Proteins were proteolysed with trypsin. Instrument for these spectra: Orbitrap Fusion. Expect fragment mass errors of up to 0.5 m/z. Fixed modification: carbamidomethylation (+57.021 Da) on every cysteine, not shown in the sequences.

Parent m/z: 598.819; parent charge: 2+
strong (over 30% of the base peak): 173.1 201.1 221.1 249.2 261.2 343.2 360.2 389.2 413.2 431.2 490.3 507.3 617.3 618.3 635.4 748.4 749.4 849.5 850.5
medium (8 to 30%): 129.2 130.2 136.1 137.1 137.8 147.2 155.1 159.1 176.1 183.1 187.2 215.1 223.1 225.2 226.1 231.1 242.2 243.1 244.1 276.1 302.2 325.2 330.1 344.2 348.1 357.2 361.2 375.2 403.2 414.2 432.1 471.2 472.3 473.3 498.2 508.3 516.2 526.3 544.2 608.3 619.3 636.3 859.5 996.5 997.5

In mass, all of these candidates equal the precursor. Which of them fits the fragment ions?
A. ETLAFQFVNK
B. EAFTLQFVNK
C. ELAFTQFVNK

Chosen: B (EAFTLQFVNK).

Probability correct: 99%
Annotated peaks:
y6 748.4
y7 849.5
y4 507.3
y2 261.2
a2 173.1
y5 635.4
b2 201.1
b4-H2O 431.2
y3 360.2
y7 M+1 850.5
y6 M+1 749.4
y1-H2O 129.2
b3-H2O 330.1
b2-H2O 183.1
y8 996.5
y2-NH3 244.1
y5 M+1 636.3
y1 147.2
y4 M+1 508.3
b5-H2O 544.2
b4-H2O M+1 432.1
b3 348.1
y8 M+1 997.5